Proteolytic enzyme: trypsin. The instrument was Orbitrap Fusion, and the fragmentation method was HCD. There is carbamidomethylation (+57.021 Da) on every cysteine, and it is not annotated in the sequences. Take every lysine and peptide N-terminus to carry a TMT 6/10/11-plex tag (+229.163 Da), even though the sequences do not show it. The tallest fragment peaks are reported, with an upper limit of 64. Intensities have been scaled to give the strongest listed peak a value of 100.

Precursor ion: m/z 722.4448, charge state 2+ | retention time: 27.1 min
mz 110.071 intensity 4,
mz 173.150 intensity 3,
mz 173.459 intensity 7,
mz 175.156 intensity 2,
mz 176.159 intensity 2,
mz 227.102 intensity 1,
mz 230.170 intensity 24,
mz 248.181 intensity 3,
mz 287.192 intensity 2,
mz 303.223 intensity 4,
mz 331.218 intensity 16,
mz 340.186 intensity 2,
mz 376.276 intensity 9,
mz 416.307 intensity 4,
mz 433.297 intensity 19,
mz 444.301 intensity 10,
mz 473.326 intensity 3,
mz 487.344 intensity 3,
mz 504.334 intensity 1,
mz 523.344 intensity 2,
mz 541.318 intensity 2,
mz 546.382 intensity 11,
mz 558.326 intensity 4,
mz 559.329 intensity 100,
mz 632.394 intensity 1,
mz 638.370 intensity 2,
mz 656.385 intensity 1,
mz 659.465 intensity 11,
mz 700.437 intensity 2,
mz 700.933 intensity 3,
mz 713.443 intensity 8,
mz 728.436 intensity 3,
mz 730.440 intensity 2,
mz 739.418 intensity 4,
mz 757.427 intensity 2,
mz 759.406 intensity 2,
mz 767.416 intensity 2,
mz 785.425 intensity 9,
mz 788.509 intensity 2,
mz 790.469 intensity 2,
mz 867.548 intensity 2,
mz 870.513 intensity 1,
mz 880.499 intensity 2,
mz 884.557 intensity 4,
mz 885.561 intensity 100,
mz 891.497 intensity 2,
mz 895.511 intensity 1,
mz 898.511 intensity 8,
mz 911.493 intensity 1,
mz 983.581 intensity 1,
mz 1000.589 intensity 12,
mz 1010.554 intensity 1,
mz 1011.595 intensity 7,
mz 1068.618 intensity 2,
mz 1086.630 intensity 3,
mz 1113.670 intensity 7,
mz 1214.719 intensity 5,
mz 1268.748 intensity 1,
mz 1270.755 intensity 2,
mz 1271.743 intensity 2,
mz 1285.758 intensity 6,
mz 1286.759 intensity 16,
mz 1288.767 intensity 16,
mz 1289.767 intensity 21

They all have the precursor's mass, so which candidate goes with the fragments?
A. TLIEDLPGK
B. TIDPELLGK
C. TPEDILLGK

Selected: B, TIDPELLGK. In terms of matched b and y ions, the counts are 8 for A, 16 for B and 10 for C.

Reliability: almost certain, 99%
Labelled peaks:
* 376.276 = y1
* 433.297 = y2
* 546.382 = y3
* 659.465 = y4
* 788.509 = y5
* 885.561 = y6
* 1000.589 = y7
* 1113.670 = y8
* 331.218 = b1
* 444.301 = b2
* 559.329 = b3
* 656.385 = b4
* 785.425 = b5
* 898.511 = b6
* 1011.595 = b7
* 1068.618 = b8
* 867.548 = y6-H2O
* 541.318 = b3-H2O
* 638.370 = b4-H2O
* 767.416 = b5-H2O
* 880.499 = b6-H2O
* 303.223 = a1
* 416.307 = a2
* 757.427 = a5
* 870.513 = a6
* 713.443 = prec-H2O++
* 227.102 = internal-PE
* 340.186 = internal-PEL
* 230.170 = intact tag